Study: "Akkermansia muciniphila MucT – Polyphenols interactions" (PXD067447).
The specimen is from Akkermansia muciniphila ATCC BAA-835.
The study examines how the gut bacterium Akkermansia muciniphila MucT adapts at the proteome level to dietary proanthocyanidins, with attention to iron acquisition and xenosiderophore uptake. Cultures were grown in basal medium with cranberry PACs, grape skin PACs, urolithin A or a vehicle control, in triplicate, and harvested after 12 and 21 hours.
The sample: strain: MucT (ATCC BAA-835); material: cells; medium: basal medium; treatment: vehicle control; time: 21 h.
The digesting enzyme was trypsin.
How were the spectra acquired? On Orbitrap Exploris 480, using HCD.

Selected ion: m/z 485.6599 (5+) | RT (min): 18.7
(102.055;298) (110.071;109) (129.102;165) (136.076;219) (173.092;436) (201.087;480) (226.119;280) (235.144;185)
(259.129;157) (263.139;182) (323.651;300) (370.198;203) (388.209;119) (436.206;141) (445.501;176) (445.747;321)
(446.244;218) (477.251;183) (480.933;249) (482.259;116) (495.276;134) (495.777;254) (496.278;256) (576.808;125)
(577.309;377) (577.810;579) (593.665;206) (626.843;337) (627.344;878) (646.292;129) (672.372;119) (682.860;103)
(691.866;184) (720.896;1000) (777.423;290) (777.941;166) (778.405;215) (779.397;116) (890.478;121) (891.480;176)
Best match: HLHEEPQIPNYRPHYKLPR
Confidence in the match: good, 90%
Other contenders: nothing close
Mods: none
Formula: C111H166N34O28
Calculated mass: 2423.2611 Da
Mass error: +0.8 ppm
Cleavages seen: 6 of 18
Protein's organism: Akkermansia muciniphila
Neutral mass: 2423.263 Da
Residues the ladder does not order: H1-H3, P6-Q7, N10-R19
Interpreted peaks:
- y(10) 2+, 672.372
- y(11) 2+, 720.896
- y(11) 3+, 480.933
- y(14) 3+, 593.665
- b(3), 388.209
- b(4) 2+, 259.129
- b(5), 646.292
- b(5) 2+, 323.651
- b(7) 2+, 436.206
- b(3)-H2O, 370.198
- precursor-NH3 5+, 482.259
- immonium E, 102.055
- immonium H, 110.071
- immonium Y, 136.076